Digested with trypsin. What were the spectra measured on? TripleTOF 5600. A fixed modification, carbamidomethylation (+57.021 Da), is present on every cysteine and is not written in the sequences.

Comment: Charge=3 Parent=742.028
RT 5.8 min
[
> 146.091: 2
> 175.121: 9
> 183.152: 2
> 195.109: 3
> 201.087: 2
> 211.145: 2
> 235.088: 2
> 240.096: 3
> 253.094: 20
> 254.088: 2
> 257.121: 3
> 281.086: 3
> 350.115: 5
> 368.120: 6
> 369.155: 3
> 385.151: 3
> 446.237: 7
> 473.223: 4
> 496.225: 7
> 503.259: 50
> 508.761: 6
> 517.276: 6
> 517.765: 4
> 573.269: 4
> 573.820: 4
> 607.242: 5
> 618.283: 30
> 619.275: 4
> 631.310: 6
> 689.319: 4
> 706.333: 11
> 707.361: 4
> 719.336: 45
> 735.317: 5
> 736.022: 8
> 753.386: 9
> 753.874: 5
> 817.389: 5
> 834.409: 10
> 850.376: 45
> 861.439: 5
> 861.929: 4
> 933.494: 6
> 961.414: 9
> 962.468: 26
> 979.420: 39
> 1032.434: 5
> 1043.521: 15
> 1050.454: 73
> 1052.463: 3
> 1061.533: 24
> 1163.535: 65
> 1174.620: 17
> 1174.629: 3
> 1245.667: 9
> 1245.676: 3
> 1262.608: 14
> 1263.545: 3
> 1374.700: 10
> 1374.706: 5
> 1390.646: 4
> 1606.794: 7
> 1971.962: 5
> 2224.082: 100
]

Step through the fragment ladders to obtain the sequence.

Precursor at m/z 742.028 and 3+, hence neutral mass 2223.062 Da.

The y ions, taken from the C-terminus, build up from water plus a proton (19.018):
y1 175.121: +156.103 = R
y? 446.237: +271.116 = perhaps D + R (order unknown)
y? 503.259: +57.022 = G
y? 618.283: +115.024 = D
y? 719.336: +101.053 = T
y? 850.376: +131.040 = M
y? 979.420: +129.044 = E
y? 1050.454: +71.034 = A
y? 1163.535: +113.081 = L/I
y? 1262.608: +99.073 = V
From the end of the y ladder to the whole peptide (MH+): 961.46 = unidentified residues

For the b series, read from the N-terminus and start from a proton (1.007):
b2 253.094: +252.087 = perhaps D + H (order unknown)
b3 368.120: +115.026 = D
b4 496.225: +128.105 = K
b? 834.409: +338.184 = unidentified residues
b? 962.468: +128.059 = Q
b? 1061.533: +99.065 = V
b? 1174.620: +113.087 = L/I
b? 1245.667: +71.047 = A
b? 1374.700: +129.033 = E
b? 1606.794: +232.094 = perhaps M + T (order unknown)

That gives {252.087}DK{338.184}QVLAEMTDG{271.116}R; these steps do not settle the rest. Leu and Ile weigh the same, so both are written L.

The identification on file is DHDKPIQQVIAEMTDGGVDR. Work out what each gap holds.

The gap of 252.087 is DH, calculated 252.086.
The gap of 338.184 is PIQ, calculated 338.195.
The gap of 271.116 is GVD, calculated 271.117.
Whole peptide: calculated 2223.059 Da, measured 2223.062.

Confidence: confident, 99%
Peak identities: 175.121 y1, 195.109 y3^2, 201.087 int. AE, 211.145 int. PI, 240.096 b4-17^2, 253.094 b2, 350.115 b3-18, 368.120 b3, 446.237 y4, 473.223 b8-17^2, 496.225 b4, 503.259 y5, 573.269 y11-18^2, 618.283 y6, 689.319 b6-17, 719.336 y7, 736.022 precursor-18^3, 753.386 b13^2, 817.389 b7-17, 834.409 b7, 850.376 y8, 961.414 y9-18, 962.468 b8, 979.420 y9, 1032.434 y10-18, 1043.521 b9-18, 1050.454 y10, 1061.533 b9, 1163.535 y11, 1174.620 b10, 1245.667 b11, 1262.608 y12, 1374.700 b12, 1390.646 y13, 1606.794 b14, 1971.962 y18, 2224.082 precursor